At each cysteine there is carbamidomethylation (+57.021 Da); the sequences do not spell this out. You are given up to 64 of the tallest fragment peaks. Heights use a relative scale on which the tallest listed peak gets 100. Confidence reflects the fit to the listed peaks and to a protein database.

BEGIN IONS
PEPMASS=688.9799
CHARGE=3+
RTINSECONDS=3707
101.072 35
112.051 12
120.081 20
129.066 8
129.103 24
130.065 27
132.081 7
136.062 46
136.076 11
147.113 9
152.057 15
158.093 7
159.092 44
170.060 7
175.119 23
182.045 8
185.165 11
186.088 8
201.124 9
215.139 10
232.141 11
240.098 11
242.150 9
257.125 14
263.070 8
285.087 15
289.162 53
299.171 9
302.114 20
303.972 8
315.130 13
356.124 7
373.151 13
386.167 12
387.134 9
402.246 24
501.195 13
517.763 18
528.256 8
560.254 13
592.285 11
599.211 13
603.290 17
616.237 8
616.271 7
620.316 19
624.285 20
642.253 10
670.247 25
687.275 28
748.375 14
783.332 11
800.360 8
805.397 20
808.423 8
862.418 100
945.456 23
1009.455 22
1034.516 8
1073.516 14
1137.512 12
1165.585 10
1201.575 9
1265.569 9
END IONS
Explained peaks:
  101.072 Imm-Q
  158.093 y1-NH3
  159.092 Imm-W
  175.119 y1
  186.088 internal NA
  232.141 y2
  242.150 internal IQ
  257.125 internal QQ
  289.162 y3
  299.171 internal NAI
  302.114 b2
  315.130 internal AEN
  373.151 b3
  386.167 internal AENA
  402.246 y4
  599.211 b5-NH3
  603.290 y5-NH3
  616.237 b5
  620.316 y5
  670.247 b6-NH3
  687.275 b6
  748.375 y6
  783.332 b7-NH3
  800.360 b7
  805.397 y7
  862.418 y8
  945.456 y9-CH4SO
  1009.455 y9
  1073.516 y10-CH4SO
  1137.512 y10
  1201.575 y11-CH4SO
  1265.569 y11
Ranking:
  WDAENAIQQM[+15.9949]GGQW[+31.9898]LGGR	0.90
Modified residues: oxidation on M10 and dioxidation on W14; Theoretical neutral mass: 2063.9119 Da; Error: +2.9 ppm; Share of listed intensity explained: 61%; Backbone bonds with an ion: 15 of 17; Source protein: Cytotoxic granule associated RNA binding protein TIA1 (Tia1, P52912); Position in protein: 158-175; Species: Mus musculus

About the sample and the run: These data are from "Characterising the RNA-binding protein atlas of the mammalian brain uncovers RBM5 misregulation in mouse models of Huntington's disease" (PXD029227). Organism(s): Mus musculus. Brain hemispheres were dissociated to single cells, UV254-cross-linked or not, lysed in GndHCl and LysC-digested. Lysates were pre-cleared with empty beads (some samples), pulled down with oligo(dT), RNase-treated and trypsin-digested. Peptides were desalted on SCX/C18 StageTips and run by nanoLC-MS/MS on a Q Exactive HF with HCD DDA top12. Sample conditions: material: brain hemisphere dissociated cells; genotype: wild type (R6/2 littermate); treatment: UV cross-linked (254 nm); extract: oligo(dT) pull-down of RNA-bound peptides; method: Q Exactive HF, C18 nanoLC, DDA. The peptides result from digestion with trypsin. Method used for fragmentation: HCD.